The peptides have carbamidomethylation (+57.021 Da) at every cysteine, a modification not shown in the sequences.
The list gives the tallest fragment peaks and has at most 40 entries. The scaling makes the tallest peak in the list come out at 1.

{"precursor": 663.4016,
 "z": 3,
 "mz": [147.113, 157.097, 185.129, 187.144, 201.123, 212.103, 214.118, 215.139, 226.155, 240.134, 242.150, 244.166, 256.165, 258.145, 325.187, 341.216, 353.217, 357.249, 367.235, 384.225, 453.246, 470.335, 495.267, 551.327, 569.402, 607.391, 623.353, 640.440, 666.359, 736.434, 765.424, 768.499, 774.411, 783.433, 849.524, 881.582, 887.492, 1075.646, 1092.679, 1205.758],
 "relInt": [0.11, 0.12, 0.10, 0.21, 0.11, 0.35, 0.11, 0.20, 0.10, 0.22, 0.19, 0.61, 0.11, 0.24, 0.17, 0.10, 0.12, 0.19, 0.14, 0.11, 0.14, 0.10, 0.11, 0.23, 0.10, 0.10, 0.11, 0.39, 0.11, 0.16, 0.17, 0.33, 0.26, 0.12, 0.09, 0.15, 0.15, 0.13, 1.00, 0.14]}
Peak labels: y1 +K (147.11); y2 +P (244.17); y3 +L (357.25); y4 +L (470.34); y5 +V (569.40); y6 +A (640.44); y7 +Q (768.50); y8 +I (881.58); y10 +PN (1092.68); y11 +L (1205.76); b2 +GV (157.10); b3 +T (258.15); b9 (783.43); y2-H2O (226.16); y10-NH3 (1075.65); b3-H2O (240.13); b4-H2O (353.22); b8-H2O (666.36); b9-H2O (765.42); internal-IA (185.13); internal-TI-CO (187.14); internal-VT (201.12); internal-PN (212.10); internal-GGV (214.12); internal-TI (215.14); internal-IQ (242.15); internal-LPN (325.19); internal-GVLP (367.24); internal-PNIQ (453.25); internal-PNIQAV (623.35)
Top candidate: GVTIAQGGVLPNIQAVLLPK [secure]
Mods: none | Calculated mass: 1987.1830 Da | Error: -0.0 ppm | Matched intensity: 81% | Measured neutral mass: 1987.183 Da

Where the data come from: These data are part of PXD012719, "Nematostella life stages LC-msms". Sample organism: Nematostella vectensis. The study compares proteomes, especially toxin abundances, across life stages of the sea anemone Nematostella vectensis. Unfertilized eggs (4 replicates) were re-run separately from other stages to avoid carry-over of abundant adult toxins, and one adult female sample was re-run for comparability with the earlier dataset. Cleavage enzyme: trypsin. Recorded on Q Exactive. Fragments with a clear isotope pattern were recalculated as singly charged ions.